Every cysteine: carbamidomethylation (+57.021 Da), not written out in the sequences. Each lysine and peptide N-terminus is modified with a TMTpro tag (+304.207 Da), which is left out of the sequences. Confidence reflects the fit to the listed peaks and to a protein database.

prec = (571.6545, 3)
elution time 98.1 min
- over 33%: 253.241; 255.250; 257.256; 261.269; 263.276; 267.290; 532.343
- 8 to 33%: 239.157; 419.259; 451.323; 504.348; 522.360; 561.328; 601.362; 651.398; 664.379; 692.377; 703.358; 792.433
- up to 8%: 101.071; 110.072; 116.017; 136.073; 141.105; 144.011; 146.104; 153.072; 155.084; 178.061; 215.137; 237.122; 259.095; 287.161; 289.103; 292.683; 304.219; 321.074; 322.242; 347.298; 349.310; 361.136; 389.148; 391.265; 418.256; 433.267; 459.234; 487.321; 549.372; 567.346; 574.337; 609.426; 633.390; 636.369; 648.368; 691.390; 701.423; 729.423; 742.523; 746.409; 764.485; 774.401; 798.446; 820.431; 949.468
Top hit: NLCQELEAK
ID confidence: 0.99
Molecular formula: C61[13C]14H127N15[15N]4O23S; Calculated mass: 1711.9424 Da; Bonds covered: 8 of 8; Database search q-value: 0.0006; Measured neutral mass: 1711.942 Da; Stretches of unproven order: none
Marked peaks: 451.323 y1, 522.360 y2, 651.398 y3, 764.485 y4, 419.259 b1, 532.343 b2, 692.377 b3, 820.431 b4, 949.468 b5, 633.390 y3-18, 391.265 a1, 504.348 a2, 664.379 a3, 792.433 a4, 101.071 imm Q

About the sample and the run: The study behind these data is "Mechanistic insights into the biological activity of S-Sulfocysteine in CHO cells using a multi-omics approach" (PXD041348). Species sampled: Cricetulus griseus. Recorded for this sample: run type: fraction series; strain: CHO-K1 GS; material: cells; extract: tryptic peptides, high pH reversed-phase fraction; fraction: fraction 2. The enzyme used for digestion was trypsin. The measurements were made on timsTOF Pro.